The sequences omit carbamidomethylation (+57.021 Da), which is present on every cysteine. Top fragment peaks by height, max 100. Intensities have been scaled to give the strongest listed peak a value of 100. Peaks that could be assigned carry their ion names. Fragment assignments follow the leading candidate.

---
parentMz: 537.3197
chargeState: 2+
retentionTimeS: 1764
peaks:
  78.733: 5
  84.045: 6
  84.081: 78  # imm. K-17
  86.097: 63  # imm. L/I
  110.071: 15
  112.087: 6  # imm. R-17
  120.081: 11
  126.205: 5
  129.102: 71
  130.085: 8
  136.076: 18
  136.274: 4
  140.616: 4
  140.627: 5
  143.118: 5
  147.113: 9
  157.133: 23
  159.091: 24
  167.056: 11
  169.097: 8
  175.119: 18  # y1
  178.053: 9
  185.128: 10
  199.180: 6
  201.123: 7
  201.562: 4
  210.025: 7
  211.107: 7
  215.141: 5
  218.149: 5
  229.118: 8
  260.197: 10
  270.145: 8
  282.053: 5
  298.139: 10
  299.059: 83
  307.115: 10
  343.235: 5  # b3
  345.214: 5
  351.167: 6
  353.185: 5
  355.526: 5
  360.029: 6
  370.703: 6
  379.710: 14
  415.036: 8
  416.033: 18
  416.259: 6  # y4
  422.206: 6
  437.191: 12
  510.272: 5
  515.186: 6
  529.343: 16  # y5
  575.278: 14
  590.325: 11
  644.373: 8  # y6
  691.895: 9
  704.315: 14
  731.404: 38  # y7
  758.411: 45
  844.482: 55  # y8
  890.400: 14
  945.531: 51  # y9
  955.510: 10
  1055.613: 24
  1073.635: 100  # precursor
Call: KTISDIIAGR
Assignment confidence: very high
Molecular formula: C46H84N14O15 | Precursor mass error: +0.7 ppm | Measured neutral mass: 1072.625 Da | Residues the ladder does not order: I7-G9

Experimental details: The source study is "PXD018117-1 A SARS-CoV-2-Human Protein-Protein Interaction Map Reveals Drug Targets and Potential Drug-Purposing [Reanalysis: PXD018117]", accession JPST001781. The proteins underwent trypsin digestion. Acquisition instrument: Q Exactive Plus.